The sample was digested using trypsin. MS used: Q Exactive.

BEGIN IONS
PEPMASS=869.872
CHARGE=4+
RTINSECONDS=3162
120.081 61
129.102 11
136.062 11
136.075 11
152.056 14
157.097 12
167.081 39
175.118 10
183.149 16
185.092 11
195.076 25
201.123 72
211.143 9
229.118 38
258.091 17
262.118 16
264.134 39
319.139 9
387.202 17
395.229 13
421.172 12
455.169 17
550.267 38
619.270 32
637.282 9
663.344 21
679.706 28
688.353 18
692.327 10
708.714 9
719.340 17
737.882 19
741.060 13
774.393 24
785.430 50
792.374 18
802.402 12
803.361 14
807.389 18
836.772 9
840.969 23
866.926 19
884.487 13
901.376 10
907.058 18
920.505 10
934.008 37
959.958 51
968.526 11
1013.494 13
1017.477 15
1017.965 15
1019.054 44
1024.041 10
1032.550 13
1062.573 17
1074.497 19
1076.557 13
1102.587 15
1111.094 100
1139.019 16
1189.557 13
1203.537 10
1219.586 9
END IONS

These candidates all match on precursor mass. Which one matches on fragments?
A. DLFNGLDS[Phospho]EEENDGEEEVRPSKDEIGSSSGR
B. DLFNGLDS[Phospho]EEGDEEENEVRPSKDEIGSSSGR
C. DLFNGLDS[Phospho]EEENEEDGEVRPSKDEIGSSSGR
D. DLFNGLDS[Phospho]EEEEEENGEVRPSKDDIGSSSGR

A.

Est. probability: 0.99
Fragment matches: 120.081 -> immonium F; 175.118 -> y1; 201.123 -> a2; 229.118 -> b2; 319.139 -> internal FNG; 550.267 -> y6; 663.344 -> y7; 688.353 -> y13(2+); 737.882 -> y14(2+); 792.374 -> y8; 802.402 -> y15(2+); 866.926 -> y16(2+); 901.376 -> y24(3+); 959.958 -> y18(2+); 1017.477 -> y19(2+); 1074.497 -> y20(2+); 1139.019 -> y21(2+); 1203.537 -> y22(2+); 1219.586 -> y12